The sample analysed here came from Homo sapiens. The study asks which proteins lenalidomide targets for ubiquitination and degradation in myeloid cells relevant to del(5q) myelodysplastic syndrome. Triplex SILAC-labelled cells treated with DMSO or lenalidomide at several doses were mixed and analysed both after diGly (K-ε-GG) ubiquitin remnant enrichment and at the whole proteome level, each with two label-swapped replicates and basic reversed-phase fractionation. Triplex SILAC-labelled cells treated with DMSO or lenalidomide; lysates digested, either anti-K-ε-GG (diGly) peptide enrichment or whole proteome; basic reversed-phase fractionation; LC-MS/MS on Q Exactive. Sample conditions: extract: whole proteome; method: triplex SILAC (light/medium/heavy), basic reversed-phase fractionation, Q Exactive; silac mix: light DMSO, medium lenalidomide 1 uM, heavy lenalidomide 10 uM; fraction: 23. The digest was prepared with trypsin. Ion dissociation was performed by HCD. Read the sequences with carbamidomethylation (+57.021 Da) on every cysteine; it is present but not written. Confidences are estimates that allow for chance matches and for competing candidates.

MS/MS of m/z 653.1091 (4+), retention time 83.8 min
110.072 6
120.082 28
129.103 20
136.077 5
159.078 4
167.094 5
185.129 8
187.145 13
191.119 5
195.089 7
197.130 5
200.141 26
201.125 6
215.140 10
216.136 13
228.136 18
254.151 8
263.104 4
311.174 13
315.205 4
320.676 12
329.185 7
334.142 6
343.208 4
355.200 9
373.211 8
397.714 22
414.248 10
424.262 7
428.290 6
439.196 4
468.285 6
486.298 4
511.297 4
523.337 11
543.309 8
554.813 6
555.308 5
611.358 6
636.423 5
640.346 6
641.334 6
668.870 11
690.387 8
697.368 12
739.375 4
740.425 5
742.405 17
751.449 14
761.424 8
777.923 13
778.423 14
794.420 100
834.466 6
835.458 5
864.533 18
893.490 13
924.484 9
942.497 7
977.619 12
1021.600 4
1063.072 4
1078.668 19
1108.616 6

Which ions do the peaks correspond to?
343.208 y3 +APR, 414.248 y4 +A, 640.346 y6 +PE, 320.676 y6^2, 697.368 y7 +G, 794.420 y8 +P, 397.714 y8^2, 893.490 y9 +V, 511.297 y10^2 +K, 1108.616 y11 +S, 554.813 y11^2, 611.358 y12^2 +L, 668.870 y13^2 +D, 742.405 y14^2 +F, 777.923 y15^2 +A, 834.466 y16^2 +L, 159.078 b2 +AS, 373.211 b4 +LT, 486.298 b5 +L, 942.497 b11, 254.151 b3-H2O, 355.200 b4-H2O, 468.285 b5-H2O, 924.484 b11-H2O, 185.129 internal AL, 187.145 internal LT-CO, 197.130 internal VP, 201.125 internal SL, 215.140 internal LT, 216.136 internal SK, 263.104 internal FD, 315.205 internal SKV, 334.142 internal AFD, 428.290 internal LSKV, 120.082 F immonium, 778.423 y15^2 iso1

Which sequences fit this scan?
ASLTLSGGPSALAFDLSKVPGPEAAPR
Reliability: very strong, 99%